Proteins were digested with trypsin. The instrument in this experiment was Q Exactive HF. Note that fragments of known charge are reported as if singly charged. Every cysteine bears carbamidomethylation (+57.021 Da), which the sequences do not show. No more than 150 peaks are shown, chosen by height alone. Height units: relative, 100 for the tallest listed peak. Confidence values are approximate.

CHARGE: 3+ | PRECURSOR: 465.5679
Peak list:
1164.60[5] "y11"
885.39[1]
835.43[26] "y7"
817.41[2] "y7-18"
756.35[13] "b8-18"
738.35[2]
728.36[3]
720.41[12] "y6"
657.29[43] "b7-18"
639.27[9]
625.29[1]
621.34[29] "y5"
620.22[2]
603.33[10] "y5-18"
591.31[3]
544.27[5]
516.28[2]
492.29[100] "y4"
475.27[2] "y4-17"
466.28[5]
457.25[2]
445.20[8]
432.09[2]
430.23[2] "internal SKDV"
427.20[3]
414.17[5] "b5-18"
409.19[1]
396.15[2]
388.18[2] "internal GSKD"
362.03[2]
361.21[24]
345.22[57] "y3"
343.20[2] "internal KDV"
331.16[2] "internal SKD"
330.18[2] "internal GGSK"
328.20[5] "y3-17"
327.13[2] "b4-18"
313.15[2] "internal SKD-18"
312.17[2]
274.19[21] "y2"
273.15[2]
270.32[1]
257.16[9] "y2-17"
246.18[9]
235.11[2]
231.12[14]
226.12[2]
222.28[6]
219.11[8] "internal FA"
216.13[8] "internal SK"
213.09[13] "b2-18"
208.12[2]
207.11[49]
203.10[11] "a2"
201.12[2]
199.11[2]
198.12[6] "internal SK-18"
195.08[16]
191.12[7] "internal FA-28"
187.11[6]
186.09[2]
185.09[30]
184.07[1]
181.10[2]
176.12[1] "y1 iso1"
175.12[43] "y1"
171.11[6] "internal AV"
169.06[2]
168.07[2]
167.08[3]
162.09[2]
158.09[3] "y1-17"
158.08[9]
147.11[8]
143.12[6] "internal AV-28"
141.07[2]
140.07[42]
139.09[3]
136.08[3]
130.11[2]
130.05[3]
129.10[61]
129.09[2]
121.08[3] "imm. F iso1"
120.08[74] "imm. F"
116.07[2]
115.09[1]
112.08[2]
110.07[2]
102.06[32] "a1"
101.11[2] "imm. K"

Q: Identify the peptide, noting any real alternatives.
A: ETGGSKDVEFAVR
Confidence: 99%

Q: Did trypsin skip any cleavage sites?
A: The enzyme failed to cut after K6, giving a count of 1.

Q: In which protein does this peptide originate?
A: aspartyl aminopeptidase (BJF96_g8900, A0AA44WB38), residues 468 to 480; it is shared, with other genes numbering 1.